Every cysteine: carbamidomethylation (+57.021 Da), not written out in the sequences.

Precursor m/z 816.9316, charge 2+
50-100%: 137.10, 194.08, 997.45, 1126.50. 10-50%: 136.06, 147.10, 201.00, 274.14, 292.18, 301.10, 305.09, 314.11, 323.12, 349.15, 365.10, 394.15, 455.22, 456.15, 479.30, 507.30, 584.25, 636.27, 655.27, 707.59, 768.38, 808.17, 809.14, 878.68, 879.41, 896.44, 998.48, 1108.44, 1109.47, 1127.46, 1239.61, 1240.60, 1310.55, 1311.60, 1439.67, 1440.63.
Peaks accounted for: 292.18 y2, 455.22 y3, 584.25 y4, 655.27 y5, 768.38 y6, 896.44 y7, 997.45 y8, 1126.50 y9, 1239.61 y10, 1310.55 y11, 1439.67 y12, 194.08 b2, 323.12 b3, 394.15 b4, 507.30 b5, 636.27 b6, 137.10 y1-H2O, 274.14 y2-H2O, 879.41 y7-NH3, 1108.44 y9-H2O, 305.09 b3-H2O, 479.30 a5, 808.17 parent-H2O^2, 136.06 Y immonium, 456.15 y3 13C, 998.48 y8 13C, 1127.46 y9 13C, 1240.60 y10 13C, 1311.60 y11 13C, 1440.63 y12 13C
Best hit: GK[Label:13C(6)15N(2)]EAIETQLAEYHK[Label:13C(6)15N(2)], probability 99%
Modified residues: a heavy SILAC label on K2 and a heavy SILAC label on K14
Formula: C59[13C]12H113N15[15N]4O24
Explained intensity: 86%
Organism: Homo sapiens
Stretches of unproven order: G1-K2, H13-K14

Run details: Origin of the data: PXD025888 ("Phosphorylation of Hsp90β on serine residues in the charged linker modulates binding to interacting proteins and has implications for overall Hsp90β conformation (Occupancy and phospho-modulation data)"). Species of origin: Homo sapiens. What were the spectra measured on? Orbitrap Fusion. The fragment scans are low resolution (about ±0.5 m/z).